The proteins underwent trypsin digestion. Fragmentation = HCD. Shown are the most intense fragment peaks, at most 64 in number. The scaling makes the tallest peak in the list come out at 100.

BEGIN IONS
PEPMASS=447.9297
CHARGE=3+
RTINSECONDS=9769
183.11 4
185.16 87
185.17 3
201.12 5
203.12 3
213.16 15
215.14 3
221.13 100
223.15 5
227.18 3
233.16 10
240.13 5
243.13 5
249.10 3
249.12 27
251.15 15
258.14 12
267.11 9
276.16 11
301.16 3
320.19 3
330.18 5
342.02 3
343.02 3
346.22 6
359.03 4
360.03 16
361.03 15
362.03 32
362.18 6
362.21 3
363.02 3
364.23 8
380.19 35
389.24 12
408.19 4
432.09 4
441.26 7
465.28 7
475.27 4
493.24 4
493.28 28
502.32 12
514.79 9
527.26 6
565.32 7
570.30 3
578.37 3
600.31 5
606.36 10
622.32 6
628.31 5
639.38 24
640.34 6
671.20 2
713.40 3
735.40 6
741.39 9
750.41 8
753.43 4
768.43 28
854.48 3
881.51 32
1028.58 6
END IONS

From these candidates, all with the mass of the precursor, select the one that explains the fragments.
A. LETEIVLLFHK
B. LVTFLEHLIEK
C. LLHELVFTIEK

The answer is B, LVTFLEHLIEK. Ion matches (b and y): 1 for A, 12 for B and 6 for C.

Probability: 99%
Interpreted peaks: 276.16 (y(2)) | 389.24 (y(3)) | 502.32 (y(4)) | 639.38 (y(5)) | 320.19 (y(5)++) | 768.43 (y(6)) | 881.51 (y(7)) | 441.26 (y(7)++) | 1028.58 (y(8)) | 514.79 (y(8)++) | 565.32 (y(9)++) | 213.16 (b(2)) | 258.14 (y(2)-H2O) | 750.41 (y(6)-H2O) | 185.16 (a(2)) | 362.18 (internal LEH-H2O) | 362.21 (internal TFL) | 364.23 (internal HLI) | 380.19 (internal LEH) | 493.28 (internal LEHL) | 527.26 (internal FLEH)